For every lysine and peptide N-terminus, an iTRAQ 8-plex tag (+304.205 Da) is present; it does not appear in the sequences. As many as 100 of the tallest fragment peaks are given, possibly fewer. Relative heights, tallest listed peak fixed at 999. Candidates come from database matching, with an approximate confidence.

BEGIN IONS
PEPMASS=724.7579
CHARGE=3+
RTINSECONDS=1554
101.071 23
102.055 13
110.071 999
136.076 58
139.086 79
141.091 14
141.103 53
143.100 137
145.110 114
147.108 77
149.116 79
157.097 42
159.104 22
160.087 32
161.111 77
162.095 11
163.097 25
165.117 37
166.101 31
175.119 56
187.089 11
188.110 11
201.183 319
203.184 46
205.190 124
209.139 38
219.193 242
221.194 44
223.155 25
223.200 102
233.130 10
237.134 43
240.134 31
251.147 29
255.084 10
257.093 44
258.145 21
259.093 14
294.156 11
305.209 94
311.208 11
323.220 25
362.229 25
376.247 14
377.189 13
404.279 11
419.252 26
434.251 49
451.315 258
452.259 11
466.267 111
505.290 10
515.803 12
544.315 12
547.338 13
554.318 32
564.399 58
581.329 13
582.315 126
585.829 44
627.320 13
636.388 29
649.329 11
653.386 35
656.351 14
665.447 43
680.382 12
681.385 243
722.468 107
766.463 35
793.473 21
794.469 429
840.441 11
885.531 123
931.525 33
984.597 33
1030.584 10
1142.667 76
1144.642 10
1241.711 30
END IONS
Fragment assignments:
451.32 → y1 +K
564.40 → y2 +L
665.45 → y3 +T
722.47 → y4 +G
885.53 → y5 +Y
984.60 → y6 +V
1142.67 → y8 +GT
362.23 → b1 +G
419.25 → b2 +G
582.32 → b3 +Y
681.39 → b4 +V
794.47 → b5 +L
931.53 → b6 +H
466.27 → b6^2
1030.58 → b7 +V
515.80 → b7^2
544.32 → b8^2 +G
585.83 → b9-18^2
554.32 → a3
653.39 → a4
157.10 → int(VG)
209.14 → int(HV-28)
223.16 → int(LH-28)
237.13 → int(HV)
240.13 → int(VGT-18)
251.15 → int(LH)
258.15 → int(VGT)
294.16 → int(HVG)
110.07 → H immonium
136.08 → Y immonium
305.21 → whole tag
What it could be:
1. GGYVLHVGTVYGTLK, 99%
Chemical formula: C87[13C]14H162N24[15N]2O26
Intensity explained: 59%
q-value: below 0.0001
From protein: Alanine--tRNA ligase (AARS, A0A3Q1FTP4)
Location: 570-584
Measured neutral mass: 2171.252 Da
Order not shown by the fragments: none

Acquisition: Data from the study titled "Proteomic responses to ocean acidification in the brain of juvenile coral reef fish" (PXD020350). The sample is from Acanthochromis polyacanthus. Recorded for this sample: material: whole brain; time: juvenile, 5 weeks old; extract: protein, tryptic peptides, SCX fractionated; mixed channels: control and elevated CO2 (short-term, long-term, inter-generational) for sensitive and tolerant parental phenotypes. Proteolytic enzyme: trypsin. For these measurements the instrument was Q Exactive HF.